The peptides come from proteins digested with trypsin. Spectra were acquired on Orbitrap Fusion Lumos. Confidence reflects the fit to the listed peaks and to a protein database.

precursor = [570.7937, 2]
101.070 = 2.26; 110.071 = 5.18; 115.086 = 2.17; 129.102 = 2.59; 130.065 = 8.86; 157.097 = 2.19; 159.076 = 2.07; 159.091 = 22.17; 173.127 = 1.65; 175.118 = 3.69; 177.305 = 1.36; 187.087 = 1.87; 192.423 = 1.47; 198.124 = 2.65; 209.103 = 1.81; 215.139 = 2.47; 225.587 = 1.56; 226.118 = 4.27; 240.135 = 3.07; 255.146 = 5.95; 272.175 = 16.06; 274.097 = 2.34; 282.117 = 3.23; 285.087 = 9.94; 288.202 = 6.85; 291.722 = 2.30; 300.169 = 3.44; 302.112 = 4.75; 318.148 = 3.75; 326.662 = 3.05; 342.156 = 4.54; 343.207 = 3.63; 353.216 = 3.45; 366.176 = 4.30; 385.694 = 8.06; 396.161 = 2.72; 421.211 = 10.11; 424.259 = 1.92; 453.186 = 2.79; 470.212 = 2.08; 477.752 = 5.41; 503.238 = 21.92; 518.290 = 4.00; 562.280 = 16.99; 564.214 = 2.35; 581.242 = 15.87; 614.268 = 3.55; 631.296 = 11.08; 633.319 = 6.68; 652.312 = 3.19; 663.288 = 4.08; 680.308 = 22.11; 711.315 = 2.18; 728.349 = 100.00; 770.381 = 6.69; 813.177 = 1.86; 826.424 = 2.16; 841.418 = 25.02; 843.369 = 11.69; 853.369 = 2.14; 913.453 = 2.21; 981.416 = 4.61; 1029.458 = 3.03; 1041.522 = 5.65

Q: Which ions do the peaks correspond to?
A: 110.07: imm(H), 159.09: imm(W), 175.12: y1, 272.18: a2, 288.20: y2, 300.17: b2, 343.21: a3, 385.69: y6(2+), 421.21: y7(2+), 477.75: y8(2+), 518.29: y4, 562.28: parent-NH3(2+), 633.32: y5, 770.38: y6, 841.42: y7, 853.37: b7

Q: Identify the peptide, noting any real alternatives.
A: WIAHDTEIR (firm)

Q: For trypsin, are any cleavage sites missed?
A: No, none.

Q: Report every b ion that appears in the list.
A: b2 and b7.

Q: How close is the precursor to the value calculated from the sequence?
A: Calculated m/z 570.7935 implies an error of +0.4 ppm.